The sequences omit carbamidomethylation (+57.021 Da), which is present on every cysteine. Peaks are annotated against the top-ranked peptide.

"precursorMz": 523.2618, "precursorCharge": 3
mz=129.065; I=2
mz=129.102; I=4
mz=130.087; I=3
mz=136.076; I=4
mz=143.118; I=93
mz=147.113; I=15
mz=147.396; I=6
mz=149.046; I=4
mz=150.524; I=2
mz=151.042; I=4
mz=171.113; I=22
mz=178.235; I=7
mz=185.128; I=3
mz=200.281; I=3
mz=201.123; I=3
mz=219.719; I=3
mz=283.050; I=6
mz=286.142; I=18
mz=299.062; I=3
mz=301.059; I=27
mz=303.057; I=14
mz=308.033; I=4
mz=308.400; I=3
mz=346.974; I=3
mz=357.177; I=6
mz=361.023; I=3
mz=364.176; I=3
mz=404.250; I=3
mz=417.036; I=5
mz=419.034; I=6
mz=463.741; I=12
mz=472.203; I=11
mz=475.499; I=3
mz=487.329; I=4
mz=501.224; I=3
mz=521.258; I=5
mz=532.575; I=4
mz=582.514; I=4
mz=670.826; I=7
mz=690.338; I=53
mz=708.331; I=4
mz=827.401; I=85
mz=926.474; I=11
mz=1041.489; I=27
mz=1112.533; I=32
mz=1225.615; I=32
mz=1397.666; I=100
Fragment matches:
147.113  y1
404.250  y4
690.338  y7
827.401  y8
926.474  y9
463.741  y9²⁺
1041.489  y10
521.258  y10²⁺
1112.533  y11
1225.615  y12
670.826  y13²⁺
1397.666  y14
171.113  b2
129.102  y1-H2O
130.087  y1-NH3
143.118  a2
185.128  int(LA)
286.142  int(GDL)
357.177  int(GDLA)
Candidate: AVGDLADVHGDNSGLK (prob. 0.99)
Molecular formula: C65H106N20O25 | Calculated mass: 1566.7638 Da | Mass error: -0.1 ppm | Bond coverage: 10 of 15 | From protein: Serine/threonine-protein kinase TOR (LOC113507625, A0A7E5X1F0) | Location: 757-772 | Order taken from the database: A1-V2, G10-N12, S13-L15

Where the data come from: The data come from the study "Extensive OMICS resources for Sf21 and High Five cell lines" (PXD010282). The study covers Spodoptera frugiperda and Trichoplusia ni. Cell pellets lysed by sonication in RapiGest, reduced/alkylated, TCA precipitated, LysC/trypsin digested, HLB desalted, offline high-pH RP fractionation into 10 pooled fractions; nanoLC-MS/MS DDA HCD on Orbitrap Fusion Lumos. The sample: strain: High Five; material: cells; extract: tryptic peptides, high pH reversed-phase prefractionated; method: MaxQuant Andromeda peak list, HCD FTMS. For digestion, trypsin was used. The peak lists were processed by MaxQuant, which moves fragments of known charge to their 1+ m/z.